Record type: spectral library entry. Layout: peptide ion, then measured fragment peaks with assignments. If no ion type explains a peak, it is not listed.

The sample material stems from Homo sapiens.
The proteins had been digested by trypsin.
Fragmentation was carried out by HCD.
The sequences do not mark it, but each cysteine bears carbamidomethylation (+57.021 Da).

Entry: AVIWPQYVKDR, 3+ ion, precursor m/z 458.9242
136.075:111 Imm-Y
143.118:916 a2
159.091:264 Imm-W
171.112:319 b2
175.118:318 y1
198.123:114 internal PQ-CO
226.118:282 internal PQ
272.175:257 internal IW-CO
300.170:132 internal IW
396.209:76 y6-NH3 2+
418.237:62 y3
453.244:999 y7 2+
517.310:96 y4
537.772:136 y8-NH3 2+
546.284:179 y8 2+
680.371:347 y5
808.430:110 y6
905.481:591 y7
Conf.: 99%

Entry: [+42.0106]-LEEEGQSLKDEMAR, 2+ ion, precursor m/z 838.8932
102.055:999 Imm-E
128.107:589 a1
156.102:775 b1
175.119:689 y1
186.087:204 internal GQ
231.097:205 internal EE-CO
241.082:487 internal EE-H2O
246.156:190 y2
259.092:936 internal EE
285.144:936 b2
377.196:277 y3
414.186:441 b3
506.239:808 y4
543.229:214 b4
567.783:337 y10 2+
621.266:525 y5
632.305:227 y11 2+
687.819:150 y12-H2O 2+
696.824:199 y12 2+
749.361:552 y6
752.336:171 y13-H2O 2+
761.349:258 y13 2+
829.885:196 prec-H2O 2+
862.443:397 y7
949.477:849 y8
1077.532:148 y9
1134.555:832 y10
1263.606:324 y11
1392.638:234 y12
Conf.: 99%

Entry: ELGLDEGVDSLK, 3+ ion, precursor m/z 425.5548
102.055:568 a1
129.103:623 y1-H2O
130.086:262 y1-NH3
143.118:231 internal LG-CO
147.113:627 y1
157.098:68 internal GV
171.113:92 internal LG
201.124:74 internal SL
203.065:67 internal DS
215.139:266 a2
217.083:67 internal DE-CO
225.123:246 b2-H2O
243.133:95 b2
245.074:57 internal DE
260.195:117 y2
286.140:118 internal GLD
300.156:111 b3
302.098:217 internal DEG
347.229:201 y3
358.163:63 internal LDE
444.244:66 y4-H2O
462.256:999 y4
510.255:117 b5-H2O
561.319:241 y5
618.343:455 y6
Conf.: 99%

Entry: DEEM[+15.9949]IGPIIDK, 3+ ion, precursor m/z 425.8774
102.055:444 Imm-E
129.102:715 y1-H2O
130.086:729 y1-NH3
147.113:872 y1
155.081:135 internal GP
183.150:581 internal PI-CO
211.143:687 internal PI
217.082:407 a2
245.077:506 b2
259.072:116 internal EM[+15.9949]-H2O
262.139:621 y2
277.086:348 internal EM[+15.9949]
293.183:442 y5 2+
374.118:422 b3
375.225:999 y3
439.254:119 internal PIID
488.304:393 y4
503.140:151 b4-H2O
521.155:818 b4
585.359:893 y5
642.373:140 y6
755.458:125 y7
Conf.: 99%

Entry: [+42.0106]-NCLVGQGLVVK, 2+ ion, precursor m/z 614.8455
129.103:90 y1-H2O
133.043:89 Imm-C(cam)
147.113:166 y1
246.182:131 y2
270.182:104 internal LVG
299.082:364 b2-H2O
300.066:229 b2-NH3
317.092:682 b2
345.251:118 y3
402.182:127 a3
412.166:98 b3-H2O
413.149:94 b3-NH3
430.177:373 b3
515.357:116 y5
700.438:999 y7
799.507:848 y8
912.591:425 y9
Conf.: 99%